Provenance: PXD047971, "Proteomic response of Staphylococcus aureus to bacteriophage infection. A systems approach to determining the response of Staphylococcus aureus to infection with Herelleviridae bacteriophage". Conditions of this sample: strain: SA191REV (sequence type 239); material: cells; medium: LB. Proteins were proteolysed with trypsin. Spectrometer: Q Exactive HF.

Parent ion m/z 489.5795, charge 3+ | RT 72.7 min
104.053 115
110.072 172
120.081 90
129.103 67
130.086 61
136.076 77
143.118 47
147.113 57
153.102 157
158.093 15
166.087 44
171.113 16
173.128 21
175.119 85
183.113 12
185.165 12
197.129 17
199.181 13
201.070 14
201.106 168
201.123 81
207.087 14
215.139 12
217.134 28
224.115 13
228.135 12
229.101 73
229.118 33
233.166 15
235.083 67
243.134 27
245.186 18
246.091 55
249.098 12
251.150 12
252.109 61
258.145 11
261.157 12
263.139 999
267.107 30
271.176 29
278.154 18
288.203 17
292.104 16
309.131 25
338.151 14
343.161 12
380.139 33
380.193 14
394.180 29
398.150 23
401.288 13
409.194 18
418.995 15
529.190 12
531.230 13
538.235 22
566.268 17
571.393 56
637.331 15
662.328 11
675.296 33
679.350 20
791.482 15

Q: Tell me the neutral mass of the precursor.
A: Result 1465.717 Da; calc: (m/z − 1.00728) × 3.

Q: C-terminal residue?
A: Lysine, written K.

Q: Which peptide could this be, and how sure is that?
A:
  NHGISGLIHEMMK	0.99

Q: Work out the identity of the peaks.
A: 147.113 y1; 278.154 y2; 409.194 y3; 538.235 y4; 675.296 y5; 338.151 y5++; 252.109 b2; 309.131 b3; 566.268 b6; 679.350 b7; 129.103 y1-H2O; 130.086 y1-NH3; 235.083 b2-NH3; 292.104 b3-NH3; 662.328 b7-NH3; 224.115 a2; 258.145 internal GIS; 380.139 internal HEM-H2O; 380.193 internal IHE; 398.150 internal HEM; 529.190 internal HEMM; 104.053 imm. M; 110.072 imm. H

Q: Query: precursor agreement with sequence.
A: The m/z calculates to 489.5796, so the error is -0.2 ppm.

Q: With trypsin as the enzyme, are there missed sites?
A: Missed sites: 0.